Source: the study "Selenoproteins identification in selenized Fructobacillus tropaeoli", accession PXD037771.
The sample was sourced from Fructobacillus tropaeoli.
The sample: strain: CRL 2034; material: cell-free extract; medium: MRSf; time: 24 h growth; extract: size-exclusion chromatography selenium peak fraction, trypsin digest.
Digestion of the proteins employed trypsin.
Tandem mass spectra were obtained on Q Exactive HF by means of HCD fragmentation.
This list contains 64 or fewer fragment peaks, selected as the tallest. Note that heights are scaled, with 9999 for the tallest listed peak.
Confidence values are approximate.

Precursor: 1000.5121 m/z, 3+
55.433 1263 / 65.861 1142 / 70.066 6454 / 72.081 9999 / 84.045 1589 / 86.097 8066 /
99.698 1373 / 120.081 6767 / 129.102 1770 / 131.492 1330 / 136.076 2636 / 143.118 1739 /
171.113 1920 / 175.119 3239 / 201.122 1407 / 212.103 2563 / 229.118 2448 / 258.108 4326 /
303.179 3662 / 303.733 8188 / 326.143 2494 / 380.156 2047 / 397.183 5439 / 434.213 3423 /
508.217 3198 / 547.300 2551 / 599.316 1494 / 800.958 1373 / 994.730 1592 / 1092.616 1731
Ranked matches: {"AADLDLNEAVFAVEPNNAVITDAVLMQR": 0.60}
Observed mass: 2998.514 Da
Assignments: 70.066 imm(P); 72.081 imm(V); 84.045 imm(E-18); 86.097 imm(L/I); 120.081 imm(F); 143.118 AV-28 internal; 171.113 AV internal; 175.119 y1; 201.122 DL-28 internal; 212.103 PN internal; 229.118 DL internal; 258.108 b3; 303.179 y2; 326.143 PNN internal; 397.183 PNNA internal; 434.213 y3; 547.300 y4